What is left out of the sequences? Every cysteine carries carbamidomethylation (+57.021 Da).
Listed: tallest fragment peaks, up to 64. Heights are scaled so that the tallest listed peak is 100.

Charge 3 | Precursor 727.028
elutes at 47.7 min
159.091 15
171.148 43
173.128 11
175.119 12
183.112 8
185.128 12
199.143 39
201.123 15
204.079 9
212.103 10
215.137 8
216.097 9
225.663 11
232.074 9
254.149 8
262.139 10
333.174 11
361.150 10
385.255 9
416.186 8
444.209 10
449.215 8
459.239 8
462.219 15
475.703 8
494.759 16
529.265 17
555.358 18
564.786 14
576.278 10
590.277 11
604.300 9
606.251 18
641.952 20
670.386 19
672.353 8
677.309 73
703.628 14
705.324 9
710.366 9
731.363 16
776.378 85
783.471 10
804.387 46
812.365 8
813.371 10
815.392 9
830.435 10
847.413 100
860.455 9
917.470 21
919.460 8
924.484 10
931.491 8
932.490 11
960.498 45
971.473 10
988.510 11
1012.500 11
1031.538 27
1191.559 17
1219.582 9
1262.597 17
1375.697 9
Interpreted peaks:
- y2+, 262.14
- y3+, 333.17
- y4+, 462.22
- y5+, 590.28
- y6+, 677.31
- y7+, 776.38
- y8+, 847.41
- y9+, 960.50
- y10+, 1031.54
- y11+, 1191.56
- y12+, 1262.60
- y13+, 1375.70
- b2+, 199.14
- b7+, 604.30
- b9+, 804.39
- b10+, 917.47
- b11+, 988.51
- b13+, 1219.58
- y4-H2O+, 444.21
- y16-NH3++, 815.39
- a2+, 171.15
- IA internal, 185.13
- AC-CO internal, 204.08
- SQ internal, 216.10
- AC internal, 232.07
Rank 1: VVYGGGAAEIACALAVSQEADK
Conf.: 99%
Mods: only the fixed ones
Elemental formula: C93H151N25O33S
Theoretical neutral mass: 2178.0627 Da
Backbone bonds with an ion: 14 of 21
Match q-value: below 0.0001
Protein match: T-complex protein 1 subunit epsilon (CCT5, A0A8C0TIJ9)
Location: 418-439
Taxon: Canis lupus
Precursor neutral mass: 2178.062 Da
Residues whose order the peaks leave open: Y3-A7, A8-E9, D21-K22

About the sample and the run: Sampled organism(s): Canis lupus lupus. Sample conditions: material: periodontal ligament stem cells. The enzyme used for digestion was trypsin. Spectrometer: Q Exactive.